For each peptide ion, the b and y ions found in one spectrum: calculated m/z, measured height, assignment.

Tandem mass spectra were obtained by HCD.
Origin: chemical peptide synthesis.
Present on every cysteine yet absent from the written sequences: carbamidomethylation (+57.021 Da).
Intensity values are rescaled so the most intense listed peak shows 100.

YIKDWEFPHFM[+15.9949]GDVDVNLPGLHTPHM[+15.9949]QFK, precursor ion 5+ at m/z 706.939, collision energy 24
147.1128|1 [y1]
277.1547|1 [b2]
294.1812|1 [y2]
436.8888|23 [y11^3+]
474.5835|2 [y12^3+]
491.7371|1 [b7^2+]
512.5978|1 [y13^3+]
520.2766|1 [b4]
521.2504|1 [y8^2+]
545.6205|2 [y14^3+]
561.5818|1 [b13^3+]
569.2752|1 [y4]
577.7924|1 [y9^2+]
583.9629|1 [y15^3+]
606.3032|5 [y10^2+]
632.9469|3 [b15^3+]
654.8295|100 [y11^2+]
655.3280|61 [y17^3+]
665.9697|1 [b16^3+]
711.3715|7 [y12^2+]
741.6787|2 [b18^3+]
755.8448|1 [b11^2+]
768.3930|10 [y13^2+]
803.3868|3 [y6]
817.9272|2 [y14^2+]
835.3985|1 [b6]
841.8690|5 [b13^2+]
875.4407|2 [y15^2+]
891.4033|4 [b14^2+]
904.4346|2 [y7]
948.9167|20 [b15^2+]
982.4669|1 [b7]
982.4883|1 [y17^2+]
998.4509|8 [b16^2+]
1041.4934|1 [y8]
1055.4724|18 [b17^2+]
1112.0144|3 [b18^2+]

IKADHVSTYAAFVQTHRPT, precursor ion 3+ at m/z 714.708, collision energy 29
120.0655|56 [y1]
217.1183|100 [y2]
373.2194|26 [y3]
419.7301|25 [y7^2+]
428.2504|16 [b4]
493.2643|19 [y8^2+]
510.2783|41 [y4]
528.7829|22 [y9^2+]
543.7825|54 [b10^2+]
565.3093|17 [b5]
579.3011|66 [b11^2+]
611.3260|59 [y5]
645.8331|29 [y11^2+]
652.8353|53 [b12^2+]
702.3695|26 [b13^2+]
739.3846|100 [y6]
789.4072|27 [y14^2+]
838.4530|75 [y7]
857.9366|25 [y15^2+]
950.9686|90 [y17^2+]
963.5027|25 [b17^2+]
985.5214|39 [y8]
1015.5208|23 [b9]
1056.5585|34 [y9]
1157.5950|30 [b11]

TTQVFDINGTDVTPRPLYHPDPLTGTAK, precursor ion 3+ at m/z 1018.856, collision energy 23
203.1026|7 [b2]
331.1612|38 [b3]
430.2296|43 [b4]
577.2980|9 [b5]
687.4036|38 [y7]
692.3250|13 [b6]
783.4254|3 [y14^2+]
805.4091|11 [b7]
831.9517|18 [y15^2+]
882.4756|21 [y16^2+]
899.4833|15 [y9]
932.0098|18 [y17^2+]
976.4734|7 [b9]
989.5233|9 [y18^2+]
1010.0128|12 [b18^2+]
1040.0471|5 [y19^2+]
1068.5579|38 [y20^2+]
1078.5422|9 [b19^2+]
1125.5793|74 [y21^2+]
1127.0686|12 [b20^2+]
1182.1213|31 [y22^2+]
1184.5820|8 [b21^2+]
1192.5481|3 [b11]
1239.6348|68 [y23^2+]
1313.1691|100 [y24^2+]
1362.7032|35 [y25^2+]
1392.6642|3 [b13]
1409.7423|3 [y13]
1419.2089|4 [b26^2+]
1426.7325|8 [y26^2+]

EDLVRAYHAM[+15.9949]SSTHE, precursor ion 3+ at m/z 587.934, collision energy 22
148.0604|97 [y1]
245.0768|14 [b2]
285.1194|36 [y2]
354.1369|3 [y6^2+]
358.1609|9 [b3]
386.1670|5 [y3]
389.6554|46 [y7^2+]
424.2191|4 [b7^2+]
458.1849|22 [y8^2+]
473.1991|6 [y4]
492.7485|100 [b8^2+]
528.2671|70 [b9^2+]
539.7166|6 [y9^2+]
560.2311|33 [y5]
575.2351|9 [y10^2+]
601.7848|41 [b10^2+]
645.3008|11 [b11^2+]
653.2856|10 [y11^2+]
702.8199|12 [y12^2+]
707.2665|34 [y6]
739.3406|46 [b13^2+]
759.3619|20 [y13^2+]
778.3036|40 [y7]
807.8701|58 [b14^2+]
816.8754|9 [y14^2+]
847.4308|20 [b7]
984.4897|14 [b8]